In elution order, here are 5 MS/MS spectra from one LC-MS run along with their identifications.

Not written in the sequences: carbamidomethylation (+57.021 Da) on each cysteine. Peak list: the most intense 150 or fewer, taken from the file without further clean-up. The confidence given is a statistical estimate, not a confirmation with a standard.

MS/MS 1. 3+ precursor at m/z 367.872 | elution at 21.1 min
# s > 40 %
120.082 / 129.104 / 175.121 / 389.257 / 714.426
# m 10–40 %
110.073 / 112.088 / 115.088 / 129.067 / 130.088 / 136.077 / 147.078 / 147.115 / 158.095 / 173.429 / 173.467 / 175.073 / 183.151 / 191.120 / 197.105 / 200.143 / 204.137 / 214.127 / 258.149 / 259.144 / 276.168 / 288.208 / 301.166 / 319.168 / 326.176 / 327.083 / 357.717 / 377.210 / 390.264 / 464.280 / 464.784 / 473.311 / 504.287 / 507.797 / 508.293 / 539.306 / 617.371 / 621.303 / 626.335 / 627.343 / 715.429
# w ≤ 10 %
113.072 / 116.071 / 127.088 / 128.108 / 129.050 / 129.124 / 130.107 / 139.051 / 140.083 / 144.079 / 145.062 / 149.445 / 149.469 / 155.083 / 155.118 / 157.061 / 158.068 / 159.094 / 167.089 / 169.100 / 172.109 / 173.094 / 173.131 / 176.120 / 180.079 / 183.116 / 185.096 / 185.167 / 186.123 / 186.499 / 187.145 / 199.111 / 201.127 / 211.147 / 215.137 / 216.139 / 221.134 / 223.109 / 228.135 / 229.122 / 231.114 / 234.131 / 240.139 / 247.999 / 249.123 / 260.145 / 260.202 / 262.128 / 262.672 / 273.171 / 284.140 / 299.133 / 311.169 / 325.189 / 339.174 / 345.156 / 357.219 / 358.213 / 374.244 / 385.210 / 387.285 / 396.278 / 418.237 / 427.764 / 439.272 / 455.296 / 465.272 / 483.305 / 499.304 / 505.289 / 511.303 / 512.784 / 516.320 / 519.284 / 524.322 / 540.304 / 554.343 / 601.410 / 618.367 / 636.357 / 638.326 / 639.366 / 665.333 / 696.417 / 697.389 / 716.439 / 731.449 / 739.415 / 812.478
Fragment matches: [(175.121, "y1"), (276.168, "y2"), (389.257, "y3"), (504.287, "y4"), (617.371, "y5"), (714.426, "y6"), (357.717, "y6(2+)"), (464.280, "y8(2+)"), (507.797, "y9(2+)"), (175.073, "b2"), (158.095, "y1-NH3"), (259.144, "y2-NH3"), (696.417, "y6-H2O"), (157.061, "b2-H2O"), (147.078, "a2"), (301.166, "internal-SGR"), (326.176, "internal-PLD"), (112.088, "Imm-R-NH3"), (260.145, "y2-NH3 iso1"), (390.264, "y3 iso1"), (464.784, "y8(2+) iso1"), (505.289, "y4 iso1"), (715.429, "y6 iso1")]
Peptide: SSGRPLDLTR
Assignment confidence: high, 99%

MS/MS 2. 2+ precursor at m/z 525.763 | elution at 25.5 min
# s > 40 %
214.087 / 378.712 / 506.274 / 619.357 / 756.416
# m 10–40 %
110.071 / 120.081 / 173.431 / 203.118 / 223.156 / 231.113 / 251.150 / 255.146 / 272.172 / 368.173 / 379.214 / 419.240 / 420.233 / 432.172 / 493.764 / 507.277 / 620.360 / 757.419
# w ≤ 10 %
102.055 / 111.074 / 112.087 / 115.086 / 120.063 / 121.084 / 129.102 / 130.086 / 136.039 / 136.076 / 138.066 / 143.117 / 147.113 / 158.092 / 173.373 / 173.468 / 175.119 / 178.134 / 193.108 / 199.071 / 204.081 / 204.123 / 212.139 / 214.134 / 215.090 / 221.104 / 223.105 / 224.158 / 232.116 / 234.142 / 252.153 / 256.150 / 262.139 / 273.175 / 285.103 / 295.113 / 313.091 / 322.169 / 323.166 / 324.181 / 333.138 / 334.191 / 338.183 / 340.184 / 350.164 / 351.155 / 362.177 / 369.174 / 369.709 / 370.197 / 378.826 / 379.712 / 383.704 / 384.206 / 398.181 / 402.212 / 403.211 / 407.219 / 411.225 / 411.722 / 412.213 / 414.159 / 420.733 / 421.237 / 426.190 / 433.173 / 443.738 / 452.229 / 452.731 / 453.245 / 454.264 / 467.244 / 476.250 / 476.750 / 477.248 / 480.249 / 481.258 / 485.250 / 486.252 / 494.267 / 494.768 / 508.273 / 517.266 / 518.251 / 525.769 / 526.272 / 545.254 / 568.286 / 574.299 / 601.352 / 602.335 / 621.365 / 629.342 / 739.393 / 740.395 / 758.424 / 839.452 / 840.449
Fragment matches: [(175.119, "y1"), (272.172, "y2"), (419.240, "y3"), (506.274, "y4"), (619.357, "y5"), (756.416, "y6"), (378.712, "y6(2+)"), (452.229, "y7(2+)"), (295.113, "b2"), (432.172, "b3"), (545.254, "b4"), (158.092, "y1-NH3"), (255.146, "y2-NH3"), (402.212, "y3-NH3"), (601.352, "y5-H2O"), (602.335, "y5-NH3"), (739.393, "y6-NH3"), (369.709, "y6-H2O(2+)"), (370.197, "y6-NH3(2+)"), (839.452, "y7-CH4SO"), (420.233, "y7-CH4SO(2+)"), (231.113, "b2-CH4SO"), (368.173, "b3-CH4SO"), (414.159, "b3-H2O"), (481.258, "b4-CH4SO"), (568.286, "b5-CH4SO"), (493.764, "precursor-CH4SO(2+)"), (223.156, "internal-HI-CO"), (251.150, "internal-HI"), (285.103, "internal-M[Oxidation]H"), (338.183, "internal-HIS"), (485.250, "internal-HISF"), (110.071, "Imm-H"), (112.087, "Imm-R-NH3"), (120.081, "Imm-F"), (111.074, "Imm-H iso1"), (121.084, "Imm-F iso1"), (224.158, "internal-HI-CO iso1"), (232.116, "b2-CH4SO iso1"), (252.153, "internal-HI iso1"), (256.150, "y2-NH3 iso1"), (273.175, "y2 iso1"), (369.174, "b3-CH4SO iso1"), (379.214, "y6(2+) iso1"), (379.712, "y6(2+) iso2"), (420.733, "y7-CH4SO(2+) iso1"), (421.237, "y7-CH4SO(2+) iso2"), (433.173, "b3 iso1"), (452.731, "y7(2+) iso1"), (486.252, "internal-HISF iso1"), (494.267, "precursor-CH4SO(2+) iso1"), (494.768, "precursor-CH4SO(2+) iso2"), (507.277, "y4 iso1"), (620.360, "y5 iso1"), (621.365, "y5 iso2"), (740.395, "y6-NH3 iso1"), (757.419, "y6 iso1"), (758.424, "y6 iso2"), (840.449, "y7-CH4SO iso1")]
Peptide: FM[Oxidation]HISFPR
Assignment confidence: high, 99%

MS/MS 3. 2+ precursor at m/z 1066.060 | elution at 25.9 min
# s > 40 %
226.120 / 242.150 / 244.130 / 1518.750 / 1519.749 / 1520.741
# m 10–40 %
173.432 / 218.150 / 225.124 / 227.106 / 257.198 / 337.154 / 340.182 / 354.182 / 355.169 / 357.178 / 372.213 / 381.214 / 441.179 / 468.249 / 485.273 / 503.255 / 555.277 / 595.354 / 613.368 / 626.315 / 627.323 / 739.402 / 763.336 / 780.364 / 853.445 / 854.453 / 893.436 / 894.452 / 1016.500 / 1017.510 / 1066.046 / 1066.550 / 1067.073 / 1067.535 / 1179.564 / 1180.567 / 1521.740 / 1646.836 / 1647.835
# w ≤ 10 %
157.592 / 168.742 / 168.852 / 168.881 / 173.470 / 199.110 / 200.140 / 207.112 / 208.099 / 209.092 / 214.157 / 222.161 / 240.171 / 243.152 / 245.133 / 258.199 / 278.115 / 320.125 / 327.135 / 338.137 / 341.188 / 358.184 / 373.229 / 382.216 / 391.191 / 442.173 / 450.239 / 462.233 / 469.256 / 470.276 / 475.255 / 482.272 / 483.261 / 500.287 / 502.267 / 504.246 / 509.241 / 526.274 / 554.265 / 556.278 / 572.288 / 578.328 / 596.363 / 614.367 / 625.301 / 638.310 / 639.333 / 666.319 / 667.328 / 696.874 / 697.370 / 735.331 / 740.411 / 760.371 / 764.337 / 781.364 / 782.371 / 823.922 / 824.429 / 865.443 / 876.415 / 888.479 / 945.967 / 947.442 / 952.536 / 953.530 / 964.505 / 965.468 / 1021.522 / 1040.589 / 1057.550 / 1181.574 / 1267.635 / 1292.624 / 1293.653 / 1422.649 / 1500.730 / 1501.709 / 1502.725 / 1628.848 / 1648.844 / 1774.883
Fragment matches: [(218.150, "y2"), (381.214, "y3"), (468.249, "y4"), (555.277, "y5"), (626.315, "y6"), (739.402, "y7"), (853.445, "y8"), (1016.500, "y9"), (1179.564, "y10"), (1518.750, "y13"), (1646.836, "y14"), (823.922, "y14(2+)"), (242.150, "b2"), (357.178, "b3"), (485.273, "b4"), (613.368, "b5"), (952.536, "b8"), (696.874, "b11(2+)"), (200.140, "y2-H2O"), (450.239, "y4-H2O"), (638.310, "y11-NH3(2+)"), (1500.730, "y13-H2O"), (1501.709, "y13-NH3"), (1628.848, "y14-H2O"), (225.124, "b2-NH3"), (595.354, "b5-H2O"), (214.157, "a2"), (1057.550, "precursor-NH3(2+)"), (244.130, "internal-DK"), (257.198, "internal-KK"), (278.115, "internal-YN"), (320.125, "internal-SSY-H2O"), (327.135, "internal-YY"), (338.137, "internal-SSY"), (441.179, "internal-YYN"), (462.233, "internal-YNIA"), (500.287, "internal-QDKK"), (503.255, "internal-PEIY"), (554.265, "internal-IYYN"), (243.152, "b2 iso1"), (245.133, "internal-DK iso1"), (258.199, "internal-KK iso1"), (358.184, "b3 iso1"), (382.216, "y3 iso1"), (469.256, "y4 iso1"), (556.278, "y5 iso1"), (596.363, "b5-H2O iso1"), (614.367, "b5 iso1"), (627.323, "y6 iso1"), (697.370, "b11(2+) iso1"), (740.411, "y7 iso1"), (824.429, "y14(2+) iso1"), (854.453, "y8 iso1"), (1017.510, "y9 iso1"), (1180.567, "y10 iso1"), (1181.574, "y10 iso2"), (1502.725, "y13-NH3 iso1"), (1519.749, "y13 iso1"), (1520.741, "y13 iso2"), (1521.740, "y13 iso3"), (1647.835, "y14 iso1"), (1648.844, "y14 iso2")]
Peptide: IQDKKPEIYYNIASSYAK
Assignment confidence: high, 99%

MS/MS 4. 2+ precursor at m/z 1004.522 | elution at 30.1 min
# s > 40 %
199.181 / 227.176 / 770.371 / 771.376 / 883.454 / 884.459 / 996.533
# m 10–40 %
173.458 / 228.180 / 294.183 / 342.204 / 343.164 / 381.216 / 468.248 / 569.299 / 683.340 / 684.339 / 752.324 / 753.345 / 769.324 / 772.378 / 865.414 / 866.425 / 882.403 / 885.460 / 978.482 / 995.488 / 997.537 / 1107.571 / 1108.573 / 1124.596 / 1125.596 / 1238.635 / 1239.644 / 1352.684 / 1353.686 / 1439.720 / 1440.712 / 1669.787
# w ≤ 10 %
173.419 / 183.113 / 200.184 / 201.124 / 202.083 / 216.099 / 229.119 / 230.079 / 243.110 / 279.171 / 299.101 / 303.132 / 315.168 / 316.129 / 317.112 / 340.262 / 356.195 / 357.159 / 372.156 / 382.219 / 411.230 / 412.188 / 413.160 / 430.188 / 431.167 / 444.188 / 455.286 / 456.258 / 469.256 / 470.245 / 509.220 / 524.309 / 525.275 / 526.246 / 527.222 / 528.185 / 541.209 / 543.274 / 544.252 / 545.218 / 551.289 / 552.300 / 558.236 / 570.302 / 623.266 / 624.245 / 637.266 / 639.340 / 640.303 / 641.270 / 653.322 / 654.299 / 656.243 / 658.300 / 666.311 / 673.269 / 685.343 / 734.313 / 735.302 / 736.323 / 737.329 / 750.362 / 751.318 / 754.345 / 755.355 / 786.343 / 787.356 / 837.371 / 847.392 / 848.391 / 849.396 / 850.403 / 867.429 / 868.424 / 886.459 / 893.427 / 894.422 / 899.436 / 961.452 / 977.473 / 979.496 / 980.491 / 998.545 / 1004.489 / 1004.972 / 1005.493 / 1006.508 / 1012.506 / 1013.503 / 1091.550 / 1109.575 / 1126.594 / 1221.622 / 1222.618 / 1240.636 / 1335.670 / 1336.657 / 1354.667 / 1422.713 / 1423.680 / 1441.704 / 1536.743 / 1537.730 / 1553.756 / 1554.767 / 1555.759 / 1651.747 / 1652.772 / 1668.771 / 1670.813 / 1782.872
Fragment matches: [(294.183, "y2"), (381.216, "y3"), (468.248, "y4"), (569.299, "y5"), (683.340, "y6"), (770.371, "y7"), (883.454, "y8"), (996.533, "y9"), (1124.596, "y10"), (1238.635, "y11"), (1352.684, "y12"), (1439.720, "y13"), (1553.756, "y14"), (1668.771, "y15"), (227.176, "b2"), (340.262, "b3"), (455.286, "b4"), (1012.506, "b9"), (551.289, "y5-H2O"), (666.311, "y6-NH3"), (753.345, "y7-NH3"), (1221.622, "y11-NH3"), (1335.670, "y12-NH3"), (1536.743, "y14-NH3"), (1651.747, "y15-NH3"), (552.300, "b5-NH3"), (639.340, "b6-NH3"), (995.488, "b9-NH3"), (1107.571, "b10-H2O"), (1422.713, "b13-NH3"), (199.181, "a2"), (183.113, "internal-LS-H2O"), (201.124, "internal-LS"), (202.083, "internal-NS"), (216.099, "internal-NT"), (229.119, "internal-LD"), (230.079, "internal-DN"), (243.110, "internal-NQ"), (299.101, "internal-DNS-H2O"), (303.132, "internal-SNT"), (315.168, "internal-LSN"), (317.112, "internal-DNS"), (342.204, "internal-LLD"), (343.164, "internal-LDN"), (356.195, "internal-NQI"), (444.188, "internal-SNNQ"), (200.184, "a2 iso1"), (228.180, "b2 iso1"), (382.219, "y3 iso1"), (469.256, "y4 iso1"), (570.302, "y5 iso1"), (684.339, "y6 iso1"), (685.343, "y6 iso2"), (754.345, "y7-NH3 iso1"), (755.355, "y7-NH3 iso2"), (771.376, "y7 iso1"), (772.378, "y7 iso2"), (884.459, "y8 iso1"), (885.460, "y8 iso2"), (886.459, "y8 iso3"), (997.537, "y9 iso1"), (998.545, "y9 iso2"), (1013.503, "b9 iso1"), (1108.573, "b10-H2O iso1"), (1109.575, "b10-H2O iso2"), (1125.596, "y10 iso1"), (1126.594, "y10 iso2"), (1222.618, "y11-NH3 iso1"), (1239.644, "y11 iso1"), (1353.686, "y12 iso1"), (1440.712, "y13 iso1"), (1441.704, "y13 iso2"), (1554.767, "y14 iso1"), (1555.759, "y14 iso2"), (1669.787, "y15 iso1")]
Peptide: ILLDNSNNQILSNTSSFK
Assignment confidence: high, 99%

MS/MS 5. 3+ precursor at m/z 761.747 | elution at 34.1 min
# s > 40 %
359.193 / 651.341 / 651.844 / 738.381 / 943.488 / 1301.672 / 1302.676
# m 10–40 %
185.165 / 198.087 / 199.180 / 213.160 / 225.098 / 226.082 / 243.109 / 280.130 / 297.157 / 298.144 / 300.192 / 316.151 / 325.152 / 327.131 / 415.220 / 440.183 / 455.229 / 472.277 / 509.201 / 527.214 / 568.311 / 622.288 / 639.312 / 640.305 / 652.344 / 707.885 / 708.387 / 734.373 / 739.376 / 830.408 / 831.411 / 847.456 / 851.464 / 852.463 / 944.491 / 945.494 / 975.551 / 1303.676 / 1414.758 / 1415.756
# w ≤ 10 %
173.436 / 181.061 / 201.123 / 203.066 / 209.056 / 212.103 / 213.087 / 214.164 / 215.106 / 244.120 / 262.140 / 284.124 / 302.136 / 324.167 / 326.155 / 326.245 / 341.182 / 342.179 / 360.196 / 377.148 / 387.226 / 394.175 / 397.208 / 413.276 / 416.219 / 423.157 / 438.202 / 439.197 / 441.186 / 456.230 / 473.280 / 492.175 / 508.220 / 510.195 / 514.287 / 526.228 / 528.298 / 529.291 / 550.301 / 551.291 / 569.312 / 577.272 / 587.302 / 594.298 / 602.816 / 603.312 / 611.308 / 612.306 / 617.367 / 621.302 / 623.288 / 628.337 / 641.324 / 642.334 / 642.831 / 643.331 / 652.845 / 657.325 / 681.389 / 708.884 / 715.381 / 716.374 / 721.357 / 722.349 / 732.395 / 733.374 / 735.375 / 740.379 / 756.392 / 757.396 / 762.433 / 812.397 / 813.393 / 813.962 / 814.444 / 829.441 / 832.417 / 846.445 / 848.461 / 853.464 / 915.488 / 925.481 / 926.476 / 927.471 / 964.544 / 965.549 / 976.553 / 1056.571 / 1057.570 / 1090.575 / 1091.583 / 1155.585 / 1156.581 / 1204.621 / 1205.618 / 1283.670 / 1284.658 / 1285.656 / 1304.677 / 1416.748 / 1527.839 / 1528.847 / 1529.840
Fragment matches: [(262.140, "y2"), (359.193, "y3"), (472.277, "y4"), (587.302, "y5"), (734.373, "y6"), (847.456, "y7"), (975.551, "y8"), (1090.575, "y9"), (1204.621, "y10"), (602.816, "y10(2+)"), (1301.672, "y11"), (651.341, "y11(2+)"), (1414.758, "y12"), (707.885, "y12(2+)"), (1527.839, "y13"), (813.962, "y14(2+)"), (243.109, "b2"), (342.179, "b3"), (657.325, "b6"), (756.392, "b7"), (341.182, "y3-H2O"), (829.441, "y7-H2O"), (594.298, "y10-NH3(2+)"), (1283.670, "y11-H2O"), (1284.658, "y11-NH3"), (642.831, "y11-NH3(2+)"), (225.098, "b2-H2O"), (226.082, "b2-NH3"), (324.167, "b3-H2O"), (325.152, "b3-NH3"), (439.197, "b4-H2O"), (440.183, "b4-NH3"), (526.228, "b5-H2O"), (527.214, "b5-NH3"), (639.312, "b6-H2O"), (738.381, "b7-H2O"), (851.464, "b8-H2O"), (964.544, "b9-H2O"), (185.165, "internal-LV-CO"), (201.123, "internal-SL"), (203.066, "internal-DS"), (212.103, "internal-PN"), (213.087, "internal-PD"), (213.160, "internal-LV"), (284.124, "internal-VDS-H2O"), (300.192, "internal-SLV"), (302.136, "internal-VDS"), (316.151, "internal-DSL"), (326.245, "internal-LVI"), (327.131, "internal-PND"), (413.276, "internal-SLVI"), (415.220, "internal-VDSL"), (455.229, "internal-PNDK"), (568.311, "internal-PNDKL"), (715.381, "internal-PNDKLF"), (214.164, "internal-LV iso1"), (326.155, "b3-NH3 iso1"), (360.196, "y3 iso1"), (441.186, "b4-NH3 iso1"), (456.230, "internal-PNDK iso1"), (473.280, "y4 iso1"), (569.312, "internal-PNDKL iso1"), (643.331, "y11-NH3(2+) iso1"), (651.844, "y11(2+) iso1"), (652.344, "y11(2+) iso2"), (652.845, "y11(2+) iso3"), (708.387, "y12(2+) iso1"), (708.884, "y12(2+) iso2"), (735.375, "y6 iso1"), (757.396, "b7 iso1"), (848.461, "y7 iso1"), (852.463, "b8-H2O iso1"), (853.464, "b8-H2O iso2"), (965.549, "b9-H2O iso1"), (976.553, "y8 iso1"), (1091.583, "y9 iso1"), (1205.618, "y10 iso1"), (1285.656, "y11-NH3 iso1"), (1302.676, "y11 iso1"), (1303.676, "y11 iso2"), (1304.677, "y11 iso3"), (1415.756, "y12 iso1"), (1416.748, "y12 iso2"), (1528.847, "y13 iso1"), (1529.840, "y13 iso2")]
Peptide: QNVDSLVIIPNDKLFDLPDK
Assignment confidence: high, 99%

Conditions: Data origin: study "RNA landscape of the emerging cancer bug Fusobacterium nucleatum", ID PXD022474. The sample analysed here came from Fusobacterium nucleatum subsp. nucleatum ATCC 23726. Sample details: strain: ATCC 23726. The digesting enzyme was trypsin. Acquired on Orbitrap Fusion with HCD.